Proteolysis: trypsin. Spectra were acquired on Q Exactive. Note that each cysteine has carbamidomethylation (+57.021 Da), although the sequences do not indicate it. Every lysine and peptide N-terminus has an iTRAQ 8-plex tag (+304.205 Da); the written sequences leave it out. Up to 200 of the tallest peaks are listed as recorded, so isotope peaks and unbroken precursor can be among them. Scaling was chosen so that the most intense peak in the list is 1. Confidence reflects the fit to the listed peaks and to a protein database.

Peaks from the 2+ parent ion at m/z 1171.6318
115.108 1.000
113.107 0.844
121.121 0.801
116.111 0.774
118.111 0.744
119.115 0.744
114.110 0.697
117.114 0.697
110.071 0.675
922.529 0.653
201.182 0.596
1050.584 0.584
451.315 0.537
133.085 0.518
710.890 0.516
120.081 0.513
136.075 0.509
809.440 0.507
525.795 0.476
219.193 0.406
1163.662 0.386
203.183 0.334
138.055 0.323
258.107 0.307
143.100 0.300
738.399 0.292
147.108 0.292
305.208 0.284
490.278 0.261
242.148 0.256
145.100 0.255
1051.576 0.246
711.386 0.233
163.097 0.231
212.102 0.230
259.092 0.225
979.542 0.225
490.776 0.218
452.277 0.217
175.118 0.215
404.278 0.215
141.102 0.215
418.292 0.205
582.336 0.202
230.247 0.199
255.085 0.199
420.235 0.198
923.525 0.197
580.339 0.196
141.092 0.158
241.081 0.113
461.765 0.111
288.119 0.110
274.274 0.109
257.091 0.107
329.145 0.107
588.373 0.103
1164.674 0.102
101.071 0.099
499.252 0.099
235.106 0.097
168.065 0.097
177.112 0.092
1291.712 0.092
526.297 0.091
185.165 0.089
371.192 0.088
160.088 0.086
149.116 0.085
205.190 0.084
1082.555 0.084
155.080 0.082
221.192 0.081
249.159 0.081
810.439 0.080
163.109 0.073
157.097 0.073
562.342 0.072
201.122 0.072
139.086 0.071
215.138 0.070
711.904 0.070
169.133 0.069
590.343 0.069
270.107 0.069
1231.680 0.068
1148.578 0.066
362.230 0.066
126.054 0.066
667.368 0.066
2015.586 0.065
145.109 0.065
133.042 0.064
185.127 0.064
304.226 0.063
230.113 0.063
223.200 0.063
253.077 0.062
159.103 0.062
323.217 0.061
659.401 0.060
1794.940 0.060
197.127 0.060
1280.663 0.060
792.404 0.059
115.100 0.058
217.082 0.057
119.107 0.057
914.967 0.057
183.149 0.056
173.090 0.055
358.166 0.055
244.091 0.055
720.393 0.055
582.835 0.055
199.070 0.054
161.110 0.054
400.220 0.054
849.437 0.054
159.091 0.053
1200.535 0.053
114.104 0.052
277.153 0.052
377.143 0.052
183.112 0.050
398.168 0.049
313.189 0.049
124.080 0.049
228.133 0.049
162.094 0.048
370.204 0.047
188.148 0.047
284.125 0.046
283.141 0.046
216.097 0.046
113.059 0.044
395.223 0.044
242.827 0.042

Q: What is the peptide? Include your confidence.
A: {"FQSAAIGALQEASEAYLVGL": 0.99}

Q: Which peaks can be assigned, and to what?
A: 101.071 is immonium Q; 113.107 is reporter; 114.104 is reporter; 114.110 is reporter; 115.108 is reporter; 116.111 is reporter; 117.114 is reporter; 118.111 is reporter; 119.107 is reporter; 119.115 is reporter; 121.121 is reporter; 136.075 is immonium Y; 212.102 is int SAA-H2O; 230.113 is int SAA; 242.148 is int AIG; 270.107 is int EAS-H2O; 288.119 is int EAS; 305.208 is intact tag; 329.145 is int QEA; 370.204 is int GALQ; 371.192 is int LQE; 452.277 is b1; 580.339 is b2; 667.368 is b3; 720.393 is b4-H2O; 738.399 is b4; 792.404 is b5-NH3; 809.440 is b5; 810.439 is b5 isotope; 922.529 is b6; 923.525 is b6 isotope; 979.542 is b7; 1050.584 is b8; 1163.662 is b9; 1164.674 is b9 isotope; 1291.712 is b10